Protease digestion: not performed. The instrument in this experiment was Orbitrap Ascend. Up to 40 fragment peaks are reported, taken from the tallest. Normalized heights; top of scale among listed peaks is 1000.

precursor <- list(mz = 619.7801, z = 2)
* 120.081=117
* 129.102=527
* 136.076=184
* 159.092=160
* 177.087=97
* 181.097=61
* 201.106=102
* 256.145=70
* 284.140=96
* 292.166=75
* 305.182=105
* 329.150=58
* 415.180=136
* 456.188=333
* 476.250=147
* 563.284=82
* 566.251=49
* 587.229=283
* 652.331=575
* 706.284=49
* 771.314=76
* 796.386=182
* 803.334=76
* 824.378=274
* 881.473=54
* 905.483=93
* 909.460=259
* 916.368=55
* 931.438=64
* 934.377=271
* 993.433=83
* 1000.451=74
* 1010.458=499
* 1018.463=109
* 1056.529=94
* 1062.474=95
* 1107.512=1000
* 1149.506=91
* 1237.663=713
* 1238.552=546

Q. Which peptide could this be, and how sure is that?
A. MPWGDPSYKSA
Estimated probability: 99%

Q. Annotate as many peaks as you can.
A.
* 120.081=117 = ?
* 129.102=527 = ?
* 136.076=184 = Y immonium
* 159.092=160 = W immonium
* 177.087=97 = y2+
* 181.097=61 = ?
* 201.106=102 = a2+
* 256.145=70 = int(PW-CO)
* 284.140=96 = int(PW)
* 292.166=75 = int(YK)
* 305.182=105 = y3+
* 329.150=58 = ?
* 415.180=136 = b3+
* 456.188=333 = int(PWGD)
* 476.250=147 = int(PSYK)
* 563.284=82 = int(PSYKS)
* 566.251=49 = b10-H2O++
* 587.229=283 = b5+
* 652.331=575 = y6+
* 706.284=49 = ?
* 771.314=76 = b7+
* 796.386=182 = ?
* 803.334=76 = ?
* 824.378=274 = y8+
* 881.473=54 = ?
* 905.483=93 = ?
* 909.460=259 = ?
* 916.368=55 = b8-H2O+
* 931.438=64 = ?
* 934.377=271 = b8+
* 993.433=83 = y9-NH3+
* 1000.451=74 = ?
* 1010.458=499 = y9+
* 1018.463=109 = ?
* 1056.529=94 = ?
* 1062.474=95 = b9+
* 1107.512=1000 = y10+
* 1149.506=91 = b10+
* 1237.663=713 = ?
* 1238.552=546 = parent+

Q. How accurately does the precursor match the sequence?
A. Theory gives m/z 619.7792; the error is then +1.5 ppm.

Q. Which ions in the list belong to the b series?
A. b3, b5, b7, b8, b9 and b10.